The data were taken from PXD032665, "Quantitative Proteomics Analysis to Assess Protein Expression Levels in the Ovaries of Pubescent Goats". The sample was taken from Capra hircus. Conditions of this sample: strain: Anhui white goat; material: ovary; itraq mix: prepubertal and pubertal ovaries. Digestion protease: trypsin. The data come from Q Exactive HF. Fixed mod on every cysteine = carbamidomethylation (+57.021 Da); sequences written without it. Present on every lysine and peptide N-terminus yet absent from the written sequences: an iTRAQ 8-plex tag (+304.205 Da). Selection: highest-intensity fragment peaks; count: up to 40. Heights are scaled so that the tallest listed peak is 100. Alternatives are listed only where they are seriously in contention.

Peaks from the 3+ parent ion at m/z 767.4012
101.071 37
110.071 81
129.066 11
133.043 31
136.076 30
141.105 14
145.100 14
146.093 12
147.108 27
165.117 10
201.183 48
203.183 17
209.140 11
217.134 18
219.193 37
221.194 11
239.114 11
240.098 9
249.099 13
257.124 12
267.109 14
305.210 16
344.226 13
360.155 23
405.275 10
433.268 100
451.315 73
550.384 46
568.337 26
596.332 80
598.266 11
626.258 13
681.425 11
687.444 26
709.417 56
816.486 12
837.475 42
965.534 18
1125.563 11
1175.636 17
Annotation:
101.071  immonium Q
110.071  immonium H
133.043  immonium C(cam)
136.076  immonium Y
239.114  int(EH-CO)
249.099  int(EH-H2O)
257.124  int(QQ)
267.109  int(EH)
305.210  whole tag
344.226  y3(2+)
360.155  int(PFD)
405.275  a1
433.268  b1
451.315  y1
550.384  y2
568.337  a2
596.332  b2
626.258  int(PFDEH)
681.425  a3
687.444  y3
709.417  b3
816.486  y4
837.475  b4
965.534  b5
1125.563  b6
1175.636  y7
Proposed sequence: QYLQQCPFDEHVK (99%)
Formula: C89[13C]14H158N26[15N]2O29S
Error: -2.7 ppm
Bond coverage: 10 of 12